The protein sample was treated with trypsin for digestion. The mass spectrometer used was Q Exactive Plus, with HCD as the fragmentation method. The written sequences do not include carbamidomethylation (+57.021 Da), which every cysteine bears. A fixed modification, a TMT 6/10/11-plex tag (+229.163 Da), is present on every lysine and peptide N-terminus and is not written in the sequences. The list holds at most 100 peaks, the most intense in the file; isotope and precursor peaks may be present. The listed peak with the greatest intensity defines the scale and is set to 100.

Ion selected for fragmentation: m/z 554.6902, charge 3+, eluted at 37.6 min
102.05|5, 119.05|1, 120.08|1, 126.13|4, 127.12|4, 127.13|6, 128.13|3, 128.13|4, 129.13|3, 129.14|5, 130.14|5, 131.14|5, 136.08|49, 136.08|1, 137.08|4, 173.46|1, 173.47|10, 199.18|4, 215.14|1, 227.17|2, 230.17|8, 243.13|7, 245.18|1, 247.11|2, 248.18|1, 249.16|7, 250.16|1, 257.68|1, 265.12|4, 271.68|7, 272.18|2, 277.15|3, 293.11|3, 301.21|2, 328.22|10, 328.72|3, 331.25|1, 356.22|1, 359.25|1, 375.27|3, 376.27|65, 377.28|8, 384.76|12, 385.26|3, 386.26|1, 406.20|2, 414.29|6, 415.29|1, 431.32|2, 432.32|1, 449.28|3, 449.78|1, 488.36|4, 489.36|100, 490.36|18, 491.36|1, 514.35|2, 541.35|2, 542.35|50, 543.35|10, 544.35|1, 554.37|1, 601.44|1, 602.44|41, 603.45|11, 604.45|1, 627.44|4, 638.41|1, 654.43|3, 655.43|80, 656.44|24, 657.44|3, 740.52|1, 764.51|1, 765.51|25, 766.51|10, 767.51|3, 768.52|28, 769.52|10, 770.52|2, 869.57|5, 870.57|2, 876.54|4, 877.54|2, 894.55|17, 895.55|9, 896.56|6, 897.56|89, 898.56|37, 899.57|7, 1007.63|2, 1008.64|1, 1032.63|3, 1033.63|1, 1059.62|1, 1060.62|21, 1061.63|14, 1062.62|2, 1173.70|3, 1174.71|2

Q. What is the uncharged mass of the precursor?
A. 1661.049 Da = 3 × (m/z − 1.00728).

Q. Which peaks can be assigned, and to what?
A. 102.05 immonium E, 126.13 tag reporter, 127.12 tag reporter, 127.13 tag reporter, 128.13 tag reporter, 128.13 tag reporter, 129.13 tag reporter, 129.14 tag reporter, 130.14 tag reporter, 131.14 tag reporter, 136.08 immonium Y, 137.08 immonium Y 13C, 199.18 internal-LL-CO, 215.14 internal-LE-CO, 227.17 internal-LL, 230.17 whole tag, 243.13 internal-LE, 245.18 y2++, 249.16 internal-YL-CO, 250.16 internal-YL-CO 13C, 265.12 internal-EY-CO, 277.15 internal-YL, 293.11 internal-EY, 301.21 b1, 356.22 internal-LLE, 359.25 y1-NH3, 376.27 y1, 377.28 y1 13C, 406.20 internal-LEY, 414.29 b2, 415.29 b2 13C, 489.36 y2, 490.36 y2 13C, 491.36 y2 13C2, 514.35 a3, 542.35 b3, 543.35 b3 13C, 544.35 b3 13C2, 602.44 y3, 603.45 y3 13C, 604.45 y3 13C2, 627.44 a4, 638.41 b4-NH3, 655.43 b4, 656.44 b4 13C, 657.44 b4 13C2, 740.52 a5, 765.51 y4, 766.51 y4 13C, 767.51 y4 13C2, 768.52 b5, 769.52 b5 13C, 770.52 b5 13C2, 869.57 a6, 870.57 a6 13C, 876.54 y5-H2O, 877.54 y5-H2O 13C, 894.55 y5, 895.55 y5 13C, 896.56 y5 13C2, 897.56 b6, 898.56 b6 13C, 899.57 b6 13C2, 1007.63 y6, 1008.64 y6 13C, 1032.63 a7, 1033.63 a7 13C, 1060.62 b7, 1061.63 b7 13C, 1062.62 b7 13C2, 1173.70 b8, 1174.71 b8 13C

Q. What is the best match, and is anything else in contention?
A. ALQLLEYLIK 0.99

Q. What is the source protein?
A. ENTH domain-containing protein (CTHT_0055380, G0SBZ9, Chaetomium thermophilum), residues 93 to 102.

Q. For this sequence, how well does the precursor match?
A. m/z (calc) = 554.6917; error = -2.7 ppm.

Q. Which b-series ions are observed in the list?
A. b1, b2, b3, b4, b5, b6, b7 and b8.